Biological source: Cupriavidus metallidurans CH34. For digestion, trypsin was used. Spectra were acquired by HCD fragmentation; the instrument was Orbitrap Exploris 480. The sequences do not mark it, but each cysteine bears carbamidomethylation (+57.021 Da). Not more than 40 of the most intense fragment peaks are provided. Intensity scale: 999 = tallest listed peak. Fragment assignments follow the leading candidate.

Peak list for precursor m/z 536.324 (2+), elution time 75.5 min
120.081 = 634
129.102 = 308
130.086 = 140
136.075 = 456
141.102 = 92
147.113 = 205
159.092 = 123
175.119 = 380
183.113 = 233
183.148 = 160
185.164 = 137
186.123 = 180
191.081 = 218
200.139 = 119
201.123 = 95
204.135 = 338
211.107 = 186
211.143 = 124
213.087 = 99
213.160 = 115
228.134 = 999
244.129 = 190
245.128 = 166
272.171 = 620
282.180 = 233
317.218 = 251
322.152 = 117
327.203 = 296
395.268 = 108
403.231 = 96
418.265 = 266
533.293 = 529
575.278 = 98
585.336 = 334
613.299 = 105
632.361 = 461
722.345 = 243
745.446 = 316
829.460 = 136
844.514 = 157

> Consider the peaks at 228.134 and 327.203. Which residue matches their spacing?
The residue matching the gap of 99.069 is valine (V), residue mass 99.068.

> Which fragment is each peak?
b2 = 228.13, y5 = 533.29, y6 = 632.36, y2 = 204.14, y7 = 745.45, y1-H2O = 129.10, b3 = 327.20, y4 = 418.27, y3 = 317.22, y1 = 147.11, b2-NH3 = 211.11, y2-H2O = 186.12, y8 = 844.51, y1-NH3 = 130.09, internal VL-CO = 185.16, a2 = 200.14, internal VL = 213.16

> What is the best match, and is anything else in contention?
LNVLVN[Deamidated]TLGK
Certainty: 99%

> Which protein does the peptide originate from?
2-oxoglutarate dehydrogenase E1 component (sucA, Q1LLP7), residues 268 to 277.

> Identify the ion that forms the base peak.
The annotation at m/z 228.134 is b2, which stands for the first 2 residues (LN), charge 1+.